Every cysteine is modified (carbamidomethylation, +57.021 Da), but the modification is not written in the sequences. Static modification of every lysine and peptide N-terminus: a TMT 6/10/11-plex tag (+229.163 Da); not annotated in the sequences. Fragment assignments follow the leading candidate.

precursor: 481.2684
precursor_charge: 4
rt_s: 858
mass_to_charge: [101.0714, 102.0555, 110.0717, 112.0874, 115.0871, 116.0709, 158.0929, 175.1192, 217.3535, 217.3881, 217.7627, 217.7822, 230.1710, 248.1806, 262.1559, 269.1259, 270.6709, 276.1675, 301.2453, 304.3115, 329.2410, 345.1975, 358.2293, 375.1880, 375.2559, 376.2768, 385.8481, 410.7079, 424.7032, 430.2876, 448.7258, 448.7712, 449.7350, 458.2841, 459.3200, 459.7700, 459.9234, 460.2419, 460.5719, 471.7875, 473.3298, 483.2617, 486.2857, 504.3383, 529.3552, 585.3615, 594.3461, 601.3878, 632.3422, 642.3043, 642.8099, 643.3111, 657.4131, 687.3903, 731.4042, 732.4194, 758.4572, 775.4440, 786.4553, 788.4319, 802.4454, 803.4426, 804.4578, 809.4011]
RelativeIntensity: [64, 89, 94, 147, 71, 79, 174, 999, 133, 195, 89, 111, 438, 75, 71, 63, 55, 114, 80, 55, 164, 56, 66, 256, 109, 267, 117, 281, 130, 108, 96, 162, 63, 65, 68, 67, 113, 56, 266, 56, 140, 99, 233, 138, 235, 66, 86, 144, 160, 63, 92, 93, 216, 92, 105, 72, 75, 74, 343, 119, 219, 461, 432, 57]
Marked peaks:
376.2768	y1
504.3383	y3
601.3878	y4
775.4440	y6
358.2293	b1
486.2857	b2
585.3615	b3
430.2876	y2-NH3
458.2841	a2
101.0714	immonium Q
102.0555	immonium E
110.0717	immonium H
230.1710	intact tag
Best match: QQVEQAPHSSPGAK
Probability correct: 0.90
Mods: only the fixed ones
Calculated mass: 1921.0423 Da
Precursor mass error: +1.1 ppm
Share of listed intensity explained: 19%
Bond coverage: 7 of 13
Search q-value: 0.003
Stretches of unproven order: E4-H8, G12-A13

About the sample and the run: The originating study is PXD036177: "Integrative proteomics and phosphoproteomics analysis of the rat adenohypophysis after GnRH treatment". Taxon: Rattus norvegicus. Recorded for this sample: material: adenohypophysis; multiplexed conditions: negative control and GnRH (gonadorelin) treated. Proteins were proteolysed with trypsin. The fragmentation method was HCD, and the measurements were made on Q Exactive HF.